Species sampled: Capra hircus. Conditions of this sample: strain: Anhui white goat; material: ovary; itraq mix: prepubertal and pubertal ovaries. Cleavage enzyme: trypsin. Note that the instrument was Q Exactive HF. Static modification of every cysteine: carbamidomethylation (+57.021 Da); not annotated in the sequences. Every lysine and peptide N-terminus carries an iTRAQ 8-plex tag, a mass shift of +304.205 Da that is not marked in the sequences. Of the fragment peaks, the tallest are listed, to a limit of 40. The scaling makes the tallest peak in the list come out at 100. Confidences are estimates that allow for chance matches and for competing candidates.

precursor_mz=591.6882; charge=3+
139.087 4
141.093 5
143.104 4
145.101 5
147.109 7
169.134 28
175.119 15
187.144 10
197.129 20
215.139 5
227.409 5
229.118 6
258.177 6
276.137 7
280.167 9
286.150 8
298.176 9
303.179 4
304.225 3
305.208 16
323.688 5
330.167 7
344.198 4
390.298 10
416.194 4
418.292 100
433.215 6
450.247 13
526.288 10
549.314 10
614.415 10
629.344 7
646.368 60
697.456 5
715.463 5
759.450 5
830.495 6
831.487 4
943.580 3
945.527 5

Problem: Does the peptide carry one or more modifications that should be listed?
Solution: Negative.

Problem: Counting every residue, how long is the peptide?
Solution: Peptide length = 13 residues.

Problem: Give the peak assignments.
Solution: [(175.119, "y1 +R"), (303.179, "y2 +Q"), (450.247, "y3 +F"), (549.314, "y4 +V"), (646.368, "y5 +P"), (323.688, "y5^2"), (759.450, "y6 +I"), (830.495, "y7 +A"), (945.527, "y8 +D"), (418.292, "b1 +I"), (614.415, "b3 +PV"), (715.463, "b4 +T"), (943.580, "b6 +LD"), (286.150, "y2-NH3"), (433.215, "y3-NH3"), (629.344, "y5-NH3"), (697.456, "b4-H2O"), (390.298, "a1"), (169.134, "internal PV-CO"), (187.144, "internal TL-CO"), (197.129, "internal PV"), (215.139, "internal TL"), (229.118, "internal LD"), (276.137, "internal FQ"), (280.167, "internal PVT-H2O"), (298.176, "internal PVT"), (330.167, "internal TLD"), (344.198, "internal PVF"), (526.288, "internal PVTLD")]

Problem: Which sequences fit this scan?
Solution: {"IPVTLDAIPVFQR": "99%"}

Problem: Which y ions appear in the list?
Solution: y1, y2, y3, y4, y5, y6, y7 and y8.

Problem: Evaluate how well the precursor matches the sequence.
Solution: Compared with the calculated m/z (591.6907), the error amounts to -4.2 ppm.